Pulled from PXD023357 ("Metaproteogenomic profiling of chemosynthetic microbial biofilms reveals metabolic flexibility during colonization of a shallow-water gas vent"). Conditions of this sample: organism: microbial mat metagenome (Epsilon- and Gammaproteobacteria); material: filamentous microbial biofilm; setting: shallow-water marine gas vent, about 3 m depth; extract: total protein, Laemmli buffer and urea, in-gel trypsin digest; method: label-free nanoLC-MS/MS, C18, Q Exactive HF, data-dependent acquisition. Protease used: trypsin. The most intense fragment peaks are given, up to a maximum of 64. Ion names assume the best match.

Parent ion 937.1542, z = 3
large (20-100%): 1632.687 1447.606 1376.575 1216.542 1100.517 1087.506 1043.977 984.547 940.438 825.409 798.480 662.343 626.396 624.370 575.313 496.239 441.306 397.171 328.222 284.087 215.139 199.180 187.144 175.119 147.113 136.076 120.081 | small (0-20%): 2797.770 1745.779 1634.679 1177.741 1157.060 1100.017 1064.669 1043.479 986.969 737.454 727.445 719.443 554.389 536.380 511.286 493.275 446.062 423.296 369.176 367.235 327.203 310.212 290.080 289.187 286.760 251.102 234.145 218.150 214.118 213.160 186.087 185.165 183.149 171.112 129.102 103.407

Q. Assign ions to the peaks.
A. 120.08 = imm F; 129.10 = y1-H2O; 136.08 = imm Y; 147.11 = y1; 171.11 = internal IG; 185.17 = internal IV-CO; 186.09 = internal GQ; 187.14 = a2; 213.16 = internal IV; 215.14 = b2; 218.15 = y2; 251.10 = internal YS; 289.19 = y3; 290.08 = internal C(+57.02)E; 310.21 = b3-H2O; 328.22 = b3; 367.24 = internal GPIV; 423.30 = b4-H2O; 441.31 = b4; 536.38 = b5-H2O; 554.39 = b5; 575.31 = y6; 662.34 = y7; 737.45 = b8-H2O; 825.41 = y8; 940.44 = y9; 1064.67 = b11; 1087.51 = y10; 1100.02 = y21++; 1177.74 = b12; 1216.54 = y11; 1376.58 = y12; 1447.61 = y13; 1632.69 = y15; 1745.78 = y16

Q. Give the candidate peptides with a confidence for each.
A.
1. TILLIGSGPIVIGQAC(+57.02)EFDYSGTQAAK	near certain, 99%

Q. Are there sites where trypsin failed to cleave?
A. Missed cleavages: none.

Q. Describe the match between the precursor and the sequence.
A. The theoretical value, m/z 937.1529, yields a relative error of +1.4 ppm.

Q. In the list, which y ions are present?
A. y1, y2, y3, y6, y7, y8, y9, y10, y11, y12, y13, y15, y16 and y21.

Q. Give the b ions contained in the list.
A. b2, b3, b4, b5, b11 and b12.